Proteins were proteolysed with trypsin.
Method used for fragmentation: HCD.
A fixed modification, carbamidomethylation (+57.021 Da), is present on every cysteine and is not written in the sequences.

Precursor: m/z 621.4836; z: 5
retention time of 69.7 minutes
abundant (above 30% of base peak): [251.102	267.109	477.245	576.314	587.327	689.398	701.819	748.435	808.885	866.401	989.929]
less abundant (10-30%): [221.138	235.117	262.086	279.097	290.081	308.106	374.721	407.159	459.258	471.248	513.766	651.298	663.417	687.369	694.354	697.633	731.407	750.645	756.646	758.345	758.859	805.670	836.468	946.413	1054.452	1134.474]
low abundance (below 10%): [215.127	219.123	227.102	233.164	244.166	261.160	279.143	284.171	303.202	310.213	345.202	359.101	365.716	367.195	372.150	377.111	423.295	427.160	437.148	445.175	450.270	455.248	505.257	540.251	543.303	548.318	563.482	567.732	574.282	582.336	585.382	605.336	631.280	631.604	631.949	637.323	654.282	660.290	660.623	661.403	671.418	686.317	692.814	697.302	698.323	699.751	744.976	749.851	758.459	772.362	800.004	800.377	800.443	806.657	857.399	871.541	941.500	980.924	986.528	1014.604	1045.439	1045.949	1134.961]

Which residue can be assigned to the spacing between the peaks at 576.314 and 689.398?
Taking the difference yields 113.084, in agreement with leucine or isoleucine (L/I), residue mass 113.084.

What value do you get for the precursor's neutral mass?
3102.382 Da, obtained as 5 × (m/z − 1.00728).

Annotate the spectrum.
mz,ion
284.171,y2
582.336,y5
651.298,y10^2
701.819,y11^2
808.885,y13^2
866.401,y14^2
946.413,y15^2
631.280,y15^3
989.929,y16^2
660.290,y16^3
1054.452,y17^2
1134.474,y18^2
756.646,y18^3
805.670,y19^3
267.109,b2
477.245,b4
576.314,b5
689.398,b6
345.202,b6^2
836.468,b7
692.814,y11-H2O^2
749.851,y12-NH3^2
800.377,y13-NH3^2
857.399,y14-H2O^2
980.924,y16-H2O^2
1045.439,y17-H2O^2
548.318,a5
661.403,a6
227.102,internal EP
233.164,internal LF-CO
261.160,internal LF
262.086,internal TC
290.081,internal CE
308.106,internal FC
310.213,internal PLV
359.101,internal CES-H2O
377.111,internal CES
423.295,internal PLVL
437.148,internal FCE
660.623,y16^3 isotope
1045.949,y17-H2O^2 isotope

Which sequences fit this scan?
HEPLVLFCESCDTLTCRDCQLNAHK (prob. 99%)

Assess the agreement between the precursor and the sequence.
Theory gives m/z 621.4829; the error is then +1.2 ppm.

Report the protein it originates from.
Transcription intermediary factor 1-beta (TRIM28, Q13263), residues 214 to 238.